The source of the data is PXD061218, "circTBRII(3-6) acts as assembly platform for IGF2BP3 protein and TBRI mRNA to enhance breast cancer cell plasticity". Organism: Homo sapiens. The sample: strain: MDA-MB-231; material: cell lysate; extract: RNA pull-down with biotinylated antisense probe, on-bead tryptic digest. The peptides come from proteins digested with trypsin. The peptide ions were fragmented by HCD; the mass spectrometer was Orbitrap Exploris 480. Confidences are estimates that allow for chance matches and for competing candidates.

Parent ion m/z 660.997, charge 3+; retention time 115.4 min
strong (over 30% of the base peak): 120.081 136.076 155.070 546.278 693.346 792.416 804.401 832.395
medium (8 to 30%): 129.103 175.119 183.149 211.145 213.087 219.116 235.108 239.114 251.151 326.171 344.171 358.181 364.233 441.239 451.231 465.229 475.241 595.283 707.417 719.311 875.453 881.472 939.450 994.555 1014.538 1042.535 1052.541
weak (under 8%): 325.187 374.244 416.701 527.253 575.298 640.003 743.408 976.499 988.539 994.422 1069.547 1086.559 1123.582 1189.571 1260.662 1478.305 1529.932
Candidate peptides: {"DFNREGLPLM(+15.99)VFANWR": "almost certain, 99%"}
PTMs: oxidation on M10 | Molecular formula: C90H133N25O24S | Explained intensity: 67% | Observed mass: 1979.969 Da | Order not shown by the fragments: D1-G6, N14-W15
Fragment annotation: y1 175.119, y3 475.241, y4 546.278, y5 693.346, y6 792.416, y7 939.450, y8 1052.541, y9(2+) 575.298, b6 719.311, b7 832.395, b7(2+) 416.701, b8(2+) 465.229, b9 1042.535, b10 1189.571, b10(2+) 595.283, y2-NH3 344.171, y7-CH4SO 875.453, y8-CH4SO 988.539, a2 235.108, a7 804.401, a9 1014.538, int(LP-CO) 183.149, int(LP) 211.145, int(PLM(+15.99)) 358.181, Imm-F 120.081